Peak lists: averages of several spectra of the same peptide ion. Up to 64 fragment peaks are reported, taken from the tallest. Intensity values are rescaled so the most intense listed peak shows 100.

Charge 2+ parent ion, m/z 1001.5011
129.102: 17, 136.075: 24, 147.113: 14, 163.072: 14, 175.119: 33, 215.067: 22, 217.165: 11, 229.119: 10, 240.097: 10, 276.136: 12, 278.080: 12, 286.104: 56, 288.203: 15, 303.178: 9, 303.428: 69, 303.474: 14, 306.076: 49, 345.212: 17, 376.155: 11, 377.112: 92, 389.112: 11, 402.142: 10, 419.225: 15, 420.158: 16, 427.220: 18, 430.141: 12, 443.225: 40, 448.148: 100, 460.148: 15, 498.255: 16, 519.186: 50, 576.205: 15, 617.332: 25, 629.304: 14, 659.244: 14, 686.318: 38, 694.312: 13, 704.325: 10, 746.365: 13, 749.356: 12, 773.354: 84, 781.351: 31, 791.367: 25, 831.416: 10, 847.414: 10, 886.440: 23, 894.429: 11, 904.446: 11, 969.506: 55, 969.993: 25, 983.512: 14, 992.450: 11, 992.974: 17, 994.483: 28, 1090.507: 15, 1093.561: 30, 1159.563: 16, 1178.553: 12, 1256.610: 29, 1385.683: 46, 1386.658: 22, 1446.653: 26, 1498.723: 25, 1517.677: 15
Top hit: DLM(+15.99)KIEYVYQSAEQLR [99%]
Modifications: oxidation on M3
Intensity explained: 27%
Cleavages seen: 11 of 15
Protein's organism: Escherichia coli
Order not fixed by the main ion series: D1-L2, Q10-S11, A12-Q14
Fragment assignments: parent-CH4SO^2+ 969.506 | y11 1385.683 | y1 175.119 | y9 1093.561 | y10 1256.610 | y8 994.483 | parent-CH4SO^2+ 13C 969.993 | y12 1498.723 | b5 617.332 | immonium Y 136.075 | b11 1386.658 | parent-NH3^2+ 992.974 | y2 288.203 | b6 746.365 | b3 376.155 | y7 831.416 | b2 229.119

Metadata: The sample comes from Escherichia coli. Fragmentation was carried out by HCD.